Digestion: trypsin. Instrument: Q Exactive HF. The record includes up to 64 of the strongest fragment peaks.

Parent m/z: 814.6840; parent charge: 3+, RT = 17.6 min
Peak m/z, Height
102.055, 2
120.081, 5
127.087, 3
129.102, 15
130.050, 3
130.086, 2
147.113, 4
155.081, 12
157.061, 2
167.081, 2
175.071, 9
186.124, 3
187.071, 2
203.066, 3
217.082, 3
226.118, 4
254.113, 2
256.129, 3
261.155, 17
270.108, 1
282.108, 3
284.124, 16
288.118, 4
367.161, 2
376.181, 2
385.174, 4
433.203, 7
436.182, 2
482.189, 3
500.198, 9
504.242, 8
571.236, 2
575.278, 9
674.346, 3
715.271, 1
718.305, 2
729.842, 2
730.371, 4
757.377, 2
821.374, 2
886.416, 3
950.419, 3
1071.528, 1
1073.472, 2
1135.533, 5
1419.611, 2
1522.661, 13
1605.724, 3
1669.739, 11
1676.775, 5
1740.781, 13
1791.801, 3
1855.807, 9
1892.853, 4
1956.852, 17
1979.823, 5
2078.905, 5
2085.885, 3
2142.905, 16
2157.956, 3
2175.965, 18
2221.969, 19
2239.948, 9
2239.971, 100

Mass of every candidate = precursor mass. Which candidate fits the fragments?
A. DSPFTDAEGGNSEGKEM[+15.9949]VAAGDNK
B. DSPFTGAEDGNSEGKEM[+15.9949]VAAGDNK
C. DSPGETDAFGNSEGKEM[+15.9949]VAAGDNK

Choose C, DSPGETDAFGNSEGKEM[+15.9949]VAAGDNK. b and y ions matched in the spectrum: 14 for A, 14 for B and 19 for C.

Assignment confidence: 0.99
Labelled peaks: 147.113: y1, 261.155: y2, 376.181: y3, 433.203: y4, 504.242: y5, 575.278: y6, 674.346: y7, 821.374: y8, 950.419: y9, 1135.533: y11, 1522.661: y15, 1669.739: y16, 1740.781: y17, 1855.807: y18, 1956.852: y19, 2085.885: y20, 2142.905: y21, 2239.971: y22, 203.066: b2, 129.102: y1-H2O, 130.086: y1-NH3, 757.377: y8-CH4SO, 1676.775: y17-CH4SO, 1791.801: y18-CH4SO, 1892.853: y19-CH4SO, 2175.965: y22-CH4SO, 2221.969: y22-H2O, 282.108: b3-H2O, 175.071: a2, 127.087: int. PG-CO, 155.081: int. PG, 186.124: int. GK, 187.071: int. GE, 217.082: int. TD, 270.108: int. GET-H2O, 284.124: int. PGE, 288.118: int. GET, 500.198: int. PGETD, 571.236: int. PGETDA, 102.055: immonium E, 120.081: immonium F